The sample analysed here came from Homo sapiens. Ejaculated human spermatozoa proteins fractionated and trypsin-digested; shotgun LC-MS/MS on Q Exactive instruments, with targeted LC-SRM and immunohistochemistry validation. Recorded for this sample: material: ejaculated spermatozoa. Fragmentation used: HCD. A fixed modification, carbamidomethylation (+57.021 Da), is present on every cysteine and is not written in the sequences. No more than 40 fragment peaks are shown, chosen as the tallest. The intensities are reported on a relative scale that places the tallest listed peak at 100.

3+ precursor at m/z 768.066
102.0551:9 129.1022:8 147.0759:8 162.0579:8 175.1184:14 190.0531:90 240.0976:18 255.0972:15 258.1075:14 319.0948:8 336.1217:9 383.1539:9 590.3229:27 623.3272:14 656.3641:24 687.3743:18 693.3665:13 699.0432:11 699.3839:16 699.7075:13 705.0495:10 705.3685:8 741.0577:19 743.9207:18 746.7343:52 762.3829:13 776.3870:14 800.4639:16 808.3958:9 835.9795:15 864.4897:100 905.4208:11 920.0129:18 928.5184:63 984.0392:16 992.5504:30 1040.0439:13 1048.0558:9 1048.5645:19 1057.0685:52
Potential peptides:
#1 (+42.01)-M(+15.99)EQQGALLKRLAEADSEKAR - very strong, 99%
Calculated mass: 2301.1747 Da
Cleavages seen: 13 of 19
Source protein: Outer dense fiber protein 2 (ODF2, Q5BJF6)
Location: 287-306
Protein's organism: Homo sapiens
Precursor neutral mass: 2301.176 Da
Order not shown by the fragments: R10-A12, A14-D15, S16-A19
Assignments: 102.06: Imm-E, 162.06: a1, 175.12: y1, 190.05: b1, 240.10: EQ-H2O internal, 255.10: b2-CH4SO, 258.11: EQ internal, 319.09: b2, 383.15: b3-CH4SO, 590.32: y5, 623.33: y11 2+, 687.37: y12 2+, 699.38: b12 2+, 705.05: y19 3+, 743.92: y13 2+, 746.73: precursor-CH4SO 3+, 762.38: precursor-NH3 3+, 776.39: y7, 800.46: y14 2+, 835.98: y15 2+, 864.49: y16 2+, 905.42: y8, 920.01: y17-NH3 2+, 928.52: y17 2+, 984.04: y18-NH3 2+, 992.55: y18 2+, 1048.06: y19-H2O 2+, 1048.56: y19-NH3 2+, 1057.07: y19 2+